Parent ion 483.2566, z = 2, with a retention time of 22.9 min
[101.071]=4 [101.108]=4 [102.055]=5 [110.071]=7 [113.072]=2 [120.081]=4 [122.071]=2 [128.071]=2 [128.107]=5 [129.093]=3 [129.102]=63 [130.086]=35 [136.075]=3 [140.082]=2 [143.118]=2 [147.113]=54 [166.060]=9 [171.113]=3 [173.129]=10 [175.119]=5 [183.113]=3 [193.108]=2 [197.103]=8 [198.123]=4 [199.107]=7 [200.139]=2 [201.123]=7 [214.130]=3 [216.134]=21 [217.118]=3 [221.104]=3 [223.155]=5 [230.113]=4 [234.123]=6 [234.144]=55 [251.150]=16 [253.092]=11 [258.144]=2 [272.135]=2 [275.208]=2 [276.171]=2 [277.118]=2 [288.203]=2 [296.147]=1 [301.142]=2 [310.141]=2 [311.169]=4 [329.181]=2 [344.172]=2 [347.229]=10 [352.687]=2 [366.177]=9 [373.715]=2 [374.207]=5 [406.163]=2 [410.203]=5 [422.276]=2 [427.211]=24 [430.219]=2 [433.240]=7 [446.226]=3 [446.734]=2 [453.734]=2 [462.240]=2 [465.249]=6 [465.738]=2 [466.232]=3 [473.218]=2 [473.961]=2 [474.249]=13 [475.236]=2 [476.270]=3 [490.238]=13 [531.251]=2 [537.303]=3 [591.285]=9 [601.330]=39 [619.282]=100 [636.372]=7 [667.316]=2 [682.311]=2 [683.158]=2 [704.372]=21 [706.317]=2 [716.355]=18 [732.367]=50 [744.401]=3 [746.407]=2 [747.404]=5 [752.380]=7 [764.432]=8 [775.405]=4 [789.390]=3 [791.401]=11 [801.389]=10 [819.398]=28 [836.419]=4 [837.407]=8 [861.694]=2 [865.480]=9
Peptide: GRFEEISK
Confidence: almost certain
Formula: C42H68N12O14
Precursor error: +0.9 ppm
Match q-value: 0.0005
Precursor neutral mass: 964.499 Da
Order taken from the database: G1-R2, F3-E4
Ions assigned: Imm-K = 101.108 | Imm-E = 102.055 | Imm-F = 120.081 | y1-H2O = 129.102 | y1-NH3 = 130.086 | y1 = 147.113 | internal IS-CO = 173.129 | internal IS-H2O = 183.113 | b2-NH3 = 197.103 | internal IS = 201.123 | b2 = 214.130 | y2-H2O = 216.134 | y2-NH3 = 217.118 | y2 = 234.144 | internal FE = 277.118 | b5-H2O 2+ = 301.142 | b5 2+ = 310.141 | b3-NH3 = 344.172 | y3 = 347.229 | internal FEE = 406.163 | b7 2+ = 410.203 | b4-NH3 = 473.218 | p-H2O 2+ = 474.249 | y4 = 476.270 | b4 = 490.238 | a5 = 591.285 | b5 = 619.282 | a6 = 704.372 | b6 = 732.367 | y6 = 752.380 | a7 = 791.401 | b7-H2O = 801.389 | b7 = 819.398

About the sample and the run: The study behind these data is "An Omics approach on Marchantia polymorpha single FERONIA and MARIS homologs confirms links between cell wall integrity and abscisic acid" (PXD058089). Taxon: Marchantia polymorpha. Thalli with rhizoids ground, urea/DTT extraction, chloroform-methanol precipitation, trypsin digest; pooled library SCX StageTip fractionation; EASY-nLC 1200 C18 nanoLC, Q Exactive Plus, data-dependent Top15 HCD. The sample: run type: fraction series; material: thallus with rhizoids; pooled conditions: Tak-1, Tak-2, Mpfer-1, Mpmri-1; extract: strong cation exchange fractionation; fraction: SCX fraction 8. Protease: trypsin. Fragmentation was carried out by HCD, with Q Exactive Plus as the instrument.